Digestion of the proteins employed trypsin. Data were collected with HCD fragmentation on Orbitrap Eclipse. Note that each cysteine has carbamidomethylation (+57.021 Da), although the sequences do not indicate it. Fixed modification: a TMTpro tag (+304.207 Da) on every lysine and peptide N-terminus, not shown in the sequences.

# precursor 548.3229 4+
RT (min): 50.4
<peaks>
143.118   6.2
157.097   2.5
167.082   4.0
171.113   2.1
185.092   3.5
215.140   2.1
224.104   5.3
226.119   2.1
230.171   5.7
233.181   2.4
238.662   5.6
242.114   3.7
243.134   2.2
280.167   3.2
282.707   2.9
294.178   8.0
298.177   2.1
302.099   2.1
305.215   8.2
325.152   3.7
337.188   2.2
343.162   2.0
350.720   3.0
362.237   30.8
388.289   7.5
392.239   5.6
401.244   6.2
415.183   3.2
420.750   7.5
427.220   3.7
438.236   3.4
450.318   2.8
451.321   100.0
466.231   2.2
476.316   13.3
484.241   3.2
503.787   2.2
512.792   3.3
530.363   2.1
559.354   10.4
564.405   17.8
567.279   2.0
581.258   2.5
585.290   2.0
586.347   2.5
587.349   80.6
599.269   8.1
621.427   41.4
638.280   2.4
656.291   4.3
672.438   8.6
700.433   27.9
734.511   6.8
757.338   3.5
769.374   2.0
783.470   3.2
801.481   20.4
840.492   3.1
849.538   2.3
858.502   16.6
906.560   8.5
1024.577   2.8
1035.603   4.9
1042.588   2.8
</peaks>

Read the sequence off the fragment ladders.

The precursor at m/z 548.3229 with charge 4+ has a neutral mass of 2189.262 Da.

The y ladder begins at 19.018 (water plus a proton) and is read from the C-terminus:
y1 451.321: +432.303 = K(+304.21)
y2 564.405: +113.084 = L/I
y3 621.427: +57.022 = G
y4 734.511: +113.084 = L/I
y5 849.538: +115.027 = D
y6 906.560: +57.022 = G
y7 1035.603: +129.043 = E
Step from the final y ion to the whole peptide (MH+): 1154.67 = residues not identified by this step

We read the b series from the N-terminus, starting from a proton (1.007):
b1 362.237: +361.230 = G with the terminal +304.21
b3 587.349: +225.112 = maybe P + Q; order not shown
b4 700.433: +113.084 = L/I
b5 801.481: +101.048 = T
b6 858.502: +57.021 = G
b8 1042.588: +184.086 = maybe P + S; order not shown

b 1042.588 plus y 1035.603 differs from the neutral mass plus two protons by 113.09 = L/I

These singly charged ions give only part of the sequence: G(225.112 Da)LTG(184.086 Da)LEGDLGLK. I and L are not distinguished.

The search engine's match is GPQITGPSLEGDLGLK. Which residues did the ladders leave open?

225.112 Da is PQ, whose residues add up to 225.111.
184.086 Da is PS, whose residues add up to 184.085.
Peptide mass: 2189.255 Da (calculated).

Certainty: secure
Matched peaks:
| m/z | ion |
|---|---|
| 143.12 | int(LG-CO) |
| 157.10 | int(PS-CO) |
| 167.08 | int(PS-H2O) |
| 171.11 | int(LG) |
| 185.09 | int(PS) |
| 215.14 | int(IT) |
| 224.10 | int(GPS-H2O) |
| 226.12 | int(PQ) |
| 242.11 | int(GPS) |
| 243.13 | int(LE) |
| 280.17 | int(PSL-H2O) |
| 282.71 | y2(2+) |
| 298.18 | int(PSL) |
| 302.10 | int(EGD) |
| 305.22 | cleaved tag |
| 343.16 | int(TGPS) |
| 362.24 | b1 |
| 415.18 | int(LEGD) |
| 427.22 | int(PSLE) |
| 451.32 | y1 |
| 484.24 | int(PSLEG) |
| 559.35 | a3 |
| 564.41 | y2 |
| 587.35 | b3 |
| 599.27 | int(PSLEGD) |
| 621.43 | y3 |
| 672.44 | a4 |
| 700.43 | b4 |
| 734.51 | y4 |
| 783.47 | b5-H2O |
| 801.48 | b5 |
| 840.49 | b6-H2O |
| 849.54 | y5 |
| 858.50 | b6 |
| 906.56 | y6 |
| 1024.58 | b8-H2O |
| 1035.60 | y7 |
| 1042.59 | b8 |